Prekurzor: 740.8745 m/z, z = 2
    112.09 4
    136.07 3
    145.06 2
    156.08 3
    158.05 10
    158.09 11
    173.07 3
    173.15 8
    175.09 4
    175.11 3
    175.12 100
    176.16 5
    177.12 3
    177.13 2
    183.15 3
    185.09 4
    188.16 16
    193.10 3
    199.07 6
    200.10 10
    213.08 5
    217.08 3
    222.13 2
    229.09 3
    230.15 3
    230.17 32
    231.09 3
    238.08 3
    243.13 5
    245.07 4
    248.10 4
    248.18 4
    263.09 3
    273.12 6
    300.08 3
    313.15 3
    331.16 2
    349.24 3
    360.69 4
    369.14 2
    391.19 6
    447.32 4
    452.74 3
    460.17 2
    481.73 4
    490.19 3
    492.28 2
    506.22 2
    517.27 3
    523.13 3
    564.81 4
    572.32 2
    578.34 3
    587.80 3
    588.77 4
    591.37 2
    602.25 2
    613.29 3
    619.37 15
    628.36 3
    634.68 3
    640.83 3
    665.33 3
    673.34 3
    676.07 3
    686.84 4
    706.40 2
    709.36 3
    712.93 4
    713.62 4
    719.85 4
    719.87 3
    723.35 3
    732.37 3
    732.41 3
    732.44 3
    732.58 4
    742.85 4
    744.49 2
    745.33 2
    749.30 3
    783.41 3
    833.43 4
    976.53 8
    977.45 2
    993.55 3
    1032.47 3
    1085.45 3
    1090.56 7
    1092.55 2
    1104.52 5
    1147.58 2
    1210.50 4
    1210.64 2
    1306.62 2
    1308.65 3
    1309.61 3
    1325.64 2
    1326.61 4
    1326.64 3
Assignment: (tmt)-FLEINEDTDR
Estimated probability: 0.99
Calculated mass: 1479.7408 Da
Mass error: -4.3 ppm
Backbone bonds with an ion: 6 of 9
Protein: S1 motif domain-containing protein (HaLaN_01984, A0A699YJZ6)
Order taken from the database: L2-E3, N5-E6, T8-D9
Fragment annotation:
175.12	y1
391.19	y3
506.22	y4
749.30	y6
1104.52	y9
619.37	b3
732.44	b4
1090.56	b7
1306.62	b9
158.09	y1-NH3
273.12	y2-NH3
349.24	a1
591.37	a3
732.37	prec-NH3^2
460.17	int NEDT
112.09	Imm-R-NH3
230.17	intact tag

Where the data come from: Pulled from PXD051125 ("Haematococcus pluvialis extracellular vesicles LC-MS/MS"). Peptides were produced with trypsin as the protease.